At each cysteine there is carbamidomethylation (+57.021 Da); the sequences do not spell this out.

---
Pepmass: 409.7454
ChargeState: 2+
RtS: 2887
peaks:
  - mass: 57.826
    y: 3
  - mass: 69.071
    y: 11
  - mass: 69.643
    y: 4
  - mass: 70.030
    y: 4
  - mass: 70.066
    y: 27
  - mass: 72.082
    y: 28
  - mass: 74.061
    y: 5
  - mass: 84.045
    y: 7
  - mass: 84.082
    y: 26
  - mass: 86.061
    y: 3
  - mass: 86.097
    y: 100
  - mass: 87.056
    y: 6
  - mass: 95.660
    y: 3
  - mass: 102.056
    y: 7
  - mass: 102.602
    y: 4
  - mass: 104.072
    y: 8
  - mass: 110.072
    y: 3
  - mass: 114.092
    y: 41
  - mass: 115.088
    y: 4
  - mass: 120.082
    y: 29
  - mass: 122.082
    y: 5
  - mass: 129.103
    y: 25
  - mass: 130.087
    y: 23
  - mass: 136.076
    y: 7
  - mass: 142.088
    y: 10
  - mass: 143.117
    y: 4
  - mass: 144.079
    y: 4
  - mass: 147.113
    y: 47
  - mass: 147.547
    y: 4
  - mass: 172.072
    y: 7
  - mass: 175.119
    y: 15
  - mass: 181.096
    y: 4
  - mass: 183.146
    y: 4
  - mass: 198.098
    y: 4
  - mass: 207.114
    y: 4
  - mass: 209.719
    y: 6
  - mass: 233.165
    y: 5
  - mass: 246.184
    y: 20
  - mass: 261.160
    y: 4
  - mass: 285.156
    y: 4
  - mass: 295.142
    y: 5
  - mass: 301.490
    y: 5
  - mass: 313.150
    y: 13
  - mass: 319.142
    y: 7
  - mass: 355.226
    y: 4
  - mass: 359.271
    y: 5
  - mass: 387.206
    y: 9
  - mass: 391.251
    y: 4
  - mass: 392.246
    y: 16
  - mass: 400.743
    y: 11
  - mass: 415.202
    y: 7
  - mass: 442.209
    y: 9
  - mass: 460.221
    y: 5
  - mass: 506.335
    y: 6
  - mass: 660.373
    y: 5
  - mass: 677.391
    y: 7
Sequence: [Formyl]-IGNFIVK
Probability: 90%
Mods: formylation on the N-terminus; Chemical formula: C39H63N9O10; Calculated mass: 817.4698 Da; Explained intensity: 70%; Backbone bonds with an ion: 5 of 6; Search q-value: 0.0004; From protein: Sorbitol dehydrogenase (SORD, Q00796); Precursor neutral mass: 817.476 Da
Peak assignments: 72.082 [immonium V], 84.082 [immonium K-NH3], 86.097 [immonium L/I], 87.056 [immonium N], 114.092 [a1+], 120.082 [immonium F], 129.103 [y1-H2O+], 130.087 [y1-NH3+], 142.088 [b1+], 147.113 [y1+], 172.072 [internal GN], 181.096 [b2-H2O+], 233.165 [internal FI-CO], 246.184 [y2+], 261.160 [internal FI], 285.156 [a3+], 295.142 [b3-H2O+], 313.150 [b3+], 319.142 [internal GNF], 359.271 [y3+], 400.743 [prec-H2O++], 442.209 [b4-H2O+], 460.221 [b4+], 506.335 [y4+], 660.373 [y6-NH3+], 677.391 [y6+]

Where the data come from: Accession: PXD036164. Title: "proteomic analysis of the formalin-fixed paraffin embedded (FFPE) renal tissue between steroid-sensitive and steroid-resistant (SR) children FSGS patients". Sampled organism(s): Homo sapiens. Conditions of this sample: material: kidney biopsy, formalin-fixed paraffin-embedded; clinical group: focal segmental glomerulosclerosis (children). Digest: trypsin. Spectra were acquired by HCD fragmentation; the instrument was Q Exactive HF.